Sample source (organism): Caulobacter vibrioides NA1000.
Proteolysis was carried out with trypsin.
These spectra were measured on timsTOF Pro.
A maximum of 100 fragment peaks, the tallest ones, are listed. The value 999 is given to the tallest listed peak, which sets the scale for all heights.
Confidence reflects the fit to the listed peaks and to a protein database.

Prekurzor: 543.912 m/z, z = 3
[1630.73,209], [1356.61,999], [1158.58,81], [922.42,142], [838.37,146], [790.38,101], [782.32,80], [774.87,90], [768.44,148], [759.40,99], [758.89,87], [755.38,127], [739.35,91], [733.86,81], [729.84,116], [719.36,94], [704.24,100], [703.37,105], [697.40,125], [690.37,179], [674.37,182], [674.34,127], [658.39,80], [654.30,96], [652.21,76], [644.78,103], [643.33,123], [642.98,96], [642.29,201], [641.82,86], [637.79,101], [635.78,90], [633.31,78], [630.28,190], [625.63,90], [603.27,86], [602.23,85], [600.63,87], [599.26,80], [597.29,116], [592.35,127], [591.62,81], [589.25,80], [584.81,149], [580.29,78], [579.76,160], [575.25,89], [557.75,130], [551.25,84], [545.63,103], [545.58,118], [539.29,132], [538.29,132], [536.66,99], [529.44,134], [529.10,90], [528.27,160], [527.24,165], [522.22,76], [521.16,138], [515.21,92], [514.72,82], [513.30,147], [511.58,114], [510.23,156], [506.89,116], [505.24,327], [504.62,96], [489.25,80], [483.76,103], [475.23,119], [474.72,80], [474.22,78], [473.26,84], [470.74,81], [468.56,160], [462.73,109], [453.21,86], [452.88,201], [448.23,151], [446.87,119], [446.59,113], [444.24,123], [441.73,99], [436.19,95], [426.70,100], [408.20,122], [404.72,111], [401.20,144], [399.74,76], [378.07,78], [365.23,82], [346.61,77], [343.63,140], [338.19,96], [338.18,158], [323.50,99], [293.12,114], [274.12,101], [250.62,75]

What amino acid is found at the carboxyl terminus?
Arginine, R.

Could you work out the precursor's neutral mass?
1628.714 Da, which is the difference m/z − 1.00728 multiplied by 3.

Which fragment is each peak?
505.24 is y(5), 642.29 is y(6) +H, 755.38 is y(7) +L, 551.25 is y(9)++ +C(cam)W, 579.76 is y(10)++ +G, 630.28 is y(11)++ +T, 1356.61 is y(12) +P, 274.12 is b(2) +LC(cam)

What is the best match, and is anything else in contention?
LC(cam)PTGC(cam)WLHGEGSR [99%]

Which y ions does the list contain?
y5, y6, y7, y9, y10, y11 and y12.

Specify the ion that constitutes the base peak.
Ion: y(12). m/z: 1356.61. Corresponds to the last 12 residues (PTGCWLHGEGSR), charge 1+.

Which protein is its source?
MCP-signal associated domain protein (CCNA_02976, A0A0H3CB44), residues 37 to 50.

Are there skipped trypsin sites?
No site was missed.